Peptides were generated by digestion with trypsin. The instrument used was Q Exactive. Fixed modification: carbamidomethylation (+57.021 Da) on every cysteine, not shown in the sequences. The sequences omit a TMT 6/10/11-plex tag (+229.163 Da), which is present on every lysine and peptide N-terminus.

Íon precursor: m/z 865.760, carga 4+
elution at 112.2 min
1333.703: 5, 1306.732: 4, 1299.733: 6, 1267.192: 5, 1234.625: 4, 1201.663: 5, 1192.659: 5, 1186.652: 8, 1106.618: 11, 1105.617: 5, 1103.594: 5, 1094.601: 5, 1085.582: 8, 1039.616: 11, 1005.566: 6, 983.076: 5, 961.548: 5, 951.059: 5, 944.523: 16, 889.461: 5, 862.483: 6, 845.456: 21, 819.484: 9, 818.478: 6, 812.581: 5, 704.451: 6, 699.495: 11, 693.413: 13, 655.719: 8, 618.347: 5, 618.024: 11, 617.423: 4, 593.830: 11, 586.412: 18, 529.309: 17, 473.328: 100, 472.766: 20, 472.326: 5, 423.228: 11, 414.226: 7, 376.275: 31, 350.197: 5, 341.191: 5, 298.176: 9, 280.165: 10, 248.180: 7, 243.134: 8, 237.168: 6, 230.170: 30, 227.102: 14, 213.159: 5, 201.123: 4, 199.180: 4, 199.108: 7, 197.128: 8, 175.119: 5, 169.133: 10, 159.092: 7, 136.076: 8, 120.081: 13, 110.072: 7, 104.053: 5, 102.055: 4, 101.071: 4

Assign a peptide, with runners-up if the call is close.
VAESTQVLELPFKGDDITM[Oxidation]VLILPK (confidence 0.90)

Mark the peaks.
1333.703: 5 ?, 1306.732: 4 ?, 1299.733: 6 b10, 1267.192: 5 ?, 1234.625: 4 ?, 1201.663: 5 b18^2, 1192.659: 5 b18-H2O^2, 1186.652: 8 b9, 1106.618: 11 ?, 1105.617: 5 ?, 1103.594: 5 ?, 1094.601: 5 b16^2, 1085.582: 8 b16-H2O^2, 1039.616: 11 ?, 1005.566: 6 ?, 983.076: 5 ?, 961.548: 5 ?, 951.059: 5 b13^2, 944.523: 16 b7, 889.461: 5 PFKGDD internal, 862.483: 6 ?, 845.456: 21 b6, 819.484: 9 ?, 818.478: 6 ?, 812.581: 5 y5, 704.451: 6 ?, 699.495: 11 y4, 693.413: 13 ?, 655.719: 8 ?, 618.347: 5 ?, 618.024: 11 ?, 617.423: 4 ?, 593.830: 11 ?, 586.412: 18 y3, 529.309: 17 ?, 473.328: 100 y2, 472.766: 20 ?, 472.326: 5 ?, 423.228: 11 ?, 414.226: 7 ?, 376.275: 31 y1, 350.197: 5 ?, 341.191: 5 ?, 298.176: 9 ?, 280.165: 10 ?, 248.180: 7 ?, 243.134: 8 LE internal, 237.168: 6 y2^2, 230.170: 30 whole tag, 227.102: 14 ?, 213.159: 5 VL internal, 201.123: 4 ?, 199.180: 4 ?, 199.108: 7 ?, 197.128: 8 ?, 175.119: 5 ?, 169.133: 10 ?, 159.092: 7 ?, 136.076: 8 ?, 120.081: 13 immonium F, 110.072: 7 ?, 104.053: 5 immonium M, 102.055: 4 immonium E, 101.071: 4 immonium Q

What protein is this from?
Antithrombin-III (SERPINC1, P41361), residues 296 to 320.

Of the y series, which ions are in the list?
y1, y2, y3, y4 and y5.

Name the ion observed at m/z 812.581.
Ion: y5. m/z: 812.581. Corresponds to the last 5 residues (LILPK), charge 1+.

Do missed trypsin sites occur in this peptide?
n = 1; after K13.